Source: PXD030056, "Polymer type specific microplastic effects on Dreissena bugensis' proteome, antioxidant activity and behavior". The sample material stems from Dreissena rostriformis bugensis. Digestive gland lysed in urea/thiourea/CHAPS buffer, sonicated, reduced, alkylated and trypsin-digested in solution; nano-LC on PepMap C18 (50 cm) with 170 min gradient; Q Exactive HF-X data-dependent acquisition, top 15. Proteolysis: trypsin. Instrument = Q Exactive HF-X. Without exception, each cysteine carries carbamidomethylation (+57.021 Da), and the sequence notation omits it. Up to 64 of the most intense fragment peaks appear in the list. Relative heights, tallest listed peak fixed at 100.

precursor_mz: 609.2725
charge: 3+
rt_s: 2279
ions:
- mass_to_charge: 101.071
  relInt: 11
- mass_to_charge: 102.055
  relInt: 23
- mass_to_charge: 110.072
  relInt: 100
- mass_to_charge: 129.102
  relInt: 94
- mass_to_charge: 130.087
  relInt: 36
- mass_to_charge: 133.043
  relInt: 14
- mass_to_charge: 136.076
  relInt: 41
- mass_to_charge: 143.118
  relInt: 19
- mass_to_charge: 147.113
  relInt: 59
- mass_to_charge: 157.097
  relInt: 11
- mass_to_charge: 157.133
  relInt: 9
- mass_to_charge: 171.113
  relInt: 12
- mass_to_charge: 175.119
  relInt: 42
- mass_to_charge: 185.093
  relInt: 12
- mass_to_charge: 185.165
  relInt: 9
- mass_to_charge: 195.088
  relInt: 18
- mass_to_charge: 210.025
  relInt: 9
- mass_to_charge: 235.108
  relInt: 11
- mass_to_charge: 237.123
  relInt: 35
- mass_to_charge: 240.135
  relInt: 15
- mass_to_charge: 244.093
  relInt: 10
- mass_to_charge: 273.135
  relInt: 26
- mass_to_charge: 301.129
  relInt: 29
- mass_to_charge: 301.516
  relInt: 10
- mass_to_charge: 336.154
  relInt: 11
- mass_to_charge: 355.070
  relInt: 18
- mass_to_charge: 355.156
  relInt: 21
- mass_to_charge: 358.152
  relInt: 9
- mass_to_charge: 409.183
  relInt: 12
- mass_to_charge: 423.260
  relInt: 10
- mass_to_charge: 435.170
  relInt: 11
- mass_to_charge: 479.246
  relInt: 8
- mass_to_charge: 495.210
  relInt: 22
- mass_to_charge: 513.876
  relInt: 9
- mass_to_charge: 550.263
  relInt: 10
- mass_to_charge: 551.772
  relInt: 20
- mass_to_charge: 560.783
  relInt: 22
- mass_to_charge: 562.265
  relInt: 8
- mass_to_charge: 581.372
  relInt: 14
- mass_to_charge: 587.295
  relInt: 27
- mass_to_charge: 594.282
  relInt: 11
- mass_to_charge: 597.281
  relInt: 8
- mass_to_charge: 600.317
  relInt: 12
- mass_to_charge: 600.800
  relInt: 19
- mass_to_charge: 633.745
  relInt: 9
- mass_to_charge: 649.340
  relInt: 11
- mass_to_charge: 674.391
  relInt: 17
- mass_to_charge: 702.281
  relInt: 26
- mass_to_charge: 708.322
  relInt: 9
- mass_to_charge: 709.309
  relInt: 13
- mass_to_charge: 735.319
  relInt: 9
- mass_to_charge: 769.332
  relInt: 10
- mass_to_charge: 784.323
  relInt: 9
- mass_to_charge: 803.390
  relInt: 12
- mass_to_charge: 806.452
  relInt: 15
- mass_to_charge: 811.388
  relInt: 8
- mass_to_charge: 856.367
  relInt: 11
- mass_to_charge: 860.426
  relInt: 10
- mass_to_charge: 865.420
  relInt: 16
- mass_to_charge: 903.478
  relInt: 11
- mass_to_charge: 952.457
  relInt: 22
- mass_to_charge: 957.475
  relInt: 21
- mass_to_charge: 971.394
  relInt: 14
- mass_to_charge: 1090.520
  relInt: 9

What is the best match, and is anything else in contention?
HYGHVDCPGHQDYIK
Confidence: almost certain, 99%
Next best: -

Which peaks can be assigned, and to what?
| m/z | ion |
|---|---|
| 101.071 | immonium Q |
| 110.072 | immonium H |
| 129.102 | y1-H2O |
| 130.087 | y1-NH3 |
| 133.043 | immonium C(cam) |
| 136.076 | immonium Y |
| 147.113 | y1 |
| 273.135 | a2 |
| 301.129 | b2 |
| 355.156 | b6 2+ |
| 358.152 | b3 |
| 409.183 | int(GHVD) |
| 423.260 | y3 |
| 435.170 | b7 2+ |
| 479.246 | y8 2+ |
| 495.210 | b4 |
| 594.282 | b5 |
| 702.281 | b12 2+ |
| 709.309 | b6 |
| 860.426 | y7 |
| 957.475 | y8 |

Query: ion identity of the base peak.
m/z 110.072 = immonium H; the immonium ion of histidine.

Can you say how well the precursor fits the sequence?
The mass error is -2.5 ppm, as the calculated m/z is 609.2740.

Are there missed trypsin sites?
No site was missed.